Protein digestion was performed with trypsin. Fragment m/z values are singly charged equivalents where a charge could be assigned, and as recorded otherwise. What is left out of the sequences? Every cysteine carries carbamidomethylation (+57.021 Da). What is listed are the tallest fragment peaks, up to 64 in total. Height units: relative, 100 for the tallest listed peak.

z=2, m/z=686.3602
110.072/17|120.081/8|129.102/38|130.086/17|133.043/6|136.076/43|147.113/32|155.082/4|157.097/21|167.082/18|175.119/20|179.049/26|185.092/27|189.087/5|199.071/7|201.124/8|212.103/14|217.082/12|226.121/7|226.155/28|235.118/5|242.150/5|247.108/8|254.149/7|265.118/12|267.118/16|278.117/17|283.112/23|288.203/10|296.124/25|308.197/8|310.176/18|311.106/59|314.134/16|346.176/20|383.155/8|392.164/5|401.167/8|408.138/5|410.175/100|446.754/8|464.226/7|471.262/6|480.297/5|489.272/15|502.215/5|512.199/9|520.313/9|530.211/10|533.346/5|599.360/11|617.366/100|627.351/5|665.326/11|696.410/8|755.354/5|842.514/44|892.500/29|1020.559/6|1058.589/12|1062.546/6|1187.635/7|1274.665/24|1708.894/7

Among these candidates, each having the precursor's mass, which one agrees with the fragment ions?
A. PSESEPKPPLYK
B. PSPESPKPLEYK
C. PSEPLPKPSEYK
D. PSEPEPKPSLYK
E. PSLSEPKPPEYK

A, peptide PSESEPKPPLYK. Ion matches (b and y): 14 for A, 6 for B, 8 for C, 8 for D and 6 for E.

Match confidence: 99%
Assigned peaks: y5 = 617.366, y7 = 842.514, Y immonium = 136.076, y1-H2O = 129.102, y1 = 147.113, internal PK = 226.155, b2 = 185.092, b3-H2O = 296.124, y11 = 1274.665, a2 = 157.097, y2 = 310.176, b2-H2O = 167.082, y1-NH3 = 130.086, b3 = 314.134, y9 = 1058.589, internal SE = 217.082, b5 = 530.211, y4 = 520.313, b5-H2O = 512.199, b4-H2O = 383.155, b4 = 401.167, internal PPL = 308.197, internal PKPPLY = 696.410, internal SE-H2O = 199.071, y10 = 1187.635, internal PPLY = 471.262, b10 = 1062.546, internal SE-CO = 189.087, internal PKPPL = 533.346, b7 = 755.354, a5 = 502.215